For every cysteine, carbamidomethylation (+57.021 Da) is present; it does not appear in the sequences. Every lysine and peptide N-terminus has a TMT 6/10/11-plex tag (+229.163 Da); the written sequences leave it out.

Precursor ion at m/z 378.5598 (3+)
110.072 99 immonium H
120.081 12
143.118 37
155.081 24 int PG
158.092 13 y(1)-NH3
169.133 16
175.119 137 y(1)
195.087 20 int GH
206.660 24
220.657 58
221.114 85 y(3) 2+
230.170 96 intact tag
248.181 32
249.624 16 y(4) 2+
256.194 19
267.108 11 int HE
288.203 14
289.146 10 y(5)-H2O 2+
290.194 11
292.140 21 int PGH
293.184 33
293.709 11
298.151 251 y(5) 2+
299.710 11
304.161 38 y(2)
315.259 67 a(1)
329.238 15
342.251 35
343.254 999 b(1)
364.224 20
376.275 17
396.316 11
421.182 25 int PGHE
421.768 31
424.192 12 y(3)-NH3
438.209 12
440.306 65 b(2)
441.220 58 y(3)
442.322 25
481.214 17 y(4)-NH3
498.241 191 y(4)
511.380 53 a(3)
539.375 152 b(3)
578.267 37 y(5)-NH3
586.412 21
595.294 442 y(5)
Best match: IPVPGHER (0.99)
Modified residues: only the fixed ones; Theoretical neutral mass: 1132.6556 Da; Precursor error: +1.8 ppm; Bonds covered: 7 of 7; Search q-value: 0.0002; Observed mass: 1132.658 Da; Residues whose order the peaks leave open: none

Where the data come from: Biological source: Oceanidesulfovibrio marinus. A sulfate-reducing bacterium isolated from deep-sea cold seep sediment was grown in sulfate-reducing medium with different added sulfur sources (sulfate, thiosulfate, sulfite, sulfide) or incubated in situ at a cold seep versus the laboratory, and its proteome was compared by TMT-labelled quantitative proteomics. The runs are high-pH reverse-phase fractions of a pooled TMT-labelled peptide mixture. Conditions of this sample: run type: fraction series; strain: CS1; material: cells. The protease used was trypsin. Fragment spectra were generated by HCD and measured on Q Exactive Plus.